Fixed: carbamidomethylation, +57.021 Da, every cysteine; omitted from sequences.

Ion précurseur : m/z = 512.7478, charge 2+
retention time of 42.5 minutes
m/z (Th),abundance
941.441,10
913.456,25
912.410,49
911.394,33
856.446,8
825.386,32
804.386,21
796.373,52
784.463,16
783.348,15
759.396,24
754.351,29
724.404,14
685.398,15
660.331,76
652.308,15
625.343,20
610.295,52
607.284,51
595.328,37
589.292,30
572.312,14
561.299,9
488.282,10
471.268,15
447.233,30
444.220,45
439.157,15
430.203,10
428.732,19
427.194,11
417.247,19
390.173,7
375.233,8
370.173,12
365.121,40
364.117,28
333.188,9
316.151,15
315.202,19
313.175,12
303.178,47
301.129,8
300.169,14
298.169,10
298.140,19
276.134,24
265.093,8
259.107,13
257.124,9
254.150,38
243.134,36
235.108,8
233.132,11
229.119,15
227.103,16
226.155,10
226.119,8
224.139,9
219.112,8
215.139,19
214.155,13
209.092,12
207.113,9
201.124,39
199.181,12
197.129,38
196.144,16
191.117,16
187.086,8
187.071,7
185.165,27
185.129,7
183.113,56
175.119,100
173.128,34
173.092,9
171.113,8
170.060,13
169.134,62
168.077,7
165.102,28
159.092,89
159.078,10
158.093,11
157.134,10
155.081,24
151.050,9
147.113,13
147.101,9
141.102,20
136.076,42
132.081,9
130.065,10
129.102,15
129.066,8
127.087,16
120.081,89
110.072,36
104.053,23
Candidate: IDWYNSAR (0.90); else QLMSFDQR (0.05)
Calculated mass: 1023.4774 Da
Error: +3.6 ppm
Backbone bonds with an ion: 6 of 7
Precursor neutral mass: 1023.481 Da
Stretches of unproven order: S6-A7
Marked peaks, taking the likeliest candidate:
y1 175.119
immonium W 159.092
y5 610.295
y6 796.373
immonium Y 136.076
a2 201.124
y7 911.394
y4 447.233
b2 229.119
y1-NH3 158.093
y4-NH3 430.203
y3 333.188
y6-NH3(2+) 390.173

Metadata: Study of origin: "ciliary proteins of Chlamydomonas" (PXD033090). Organism: Chlamydomonas reinhardtii. Conditions of this sample: strain: 21gr (CC-1690, mt+); genotype: wild type; material: cilia. Proteins were proteolysed with trypsin. Note that the data were acquired on Q Exactive HF with HCD fragmentation.